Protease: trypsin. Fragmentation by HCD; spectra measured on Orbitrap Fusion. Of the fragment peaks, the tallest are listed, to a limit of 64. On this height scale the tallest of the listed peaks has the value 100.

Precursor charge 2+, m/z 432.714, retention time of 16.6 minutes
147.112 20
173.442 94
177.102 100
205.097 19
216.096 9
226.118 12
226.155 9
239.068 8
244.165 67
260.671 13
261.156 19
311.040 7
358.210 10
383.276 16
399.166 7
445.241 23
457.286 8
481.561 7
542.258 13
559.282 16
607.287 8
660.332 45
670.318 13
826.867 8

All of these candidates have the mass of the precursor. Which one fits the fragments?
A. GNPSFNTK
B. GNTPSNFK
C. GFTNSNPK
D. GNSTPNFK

GFTNSNPK, candidate C. b and y ions that find a matching peak: 1 for A, 1 for B, 7 for C and 1 for D.

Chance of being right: 99%
Identified fragments: 147.112 = y1+, 244.165 = y2+, 358.210 = y3+, 445.241 = y4+, 559.282 = y5+, 660.332 = y6+, 205.097 = b2+, 226.155 = y2-H2O+, 542.258 = y5-NH3+, 177.102 = a2+, 216.096 = int TN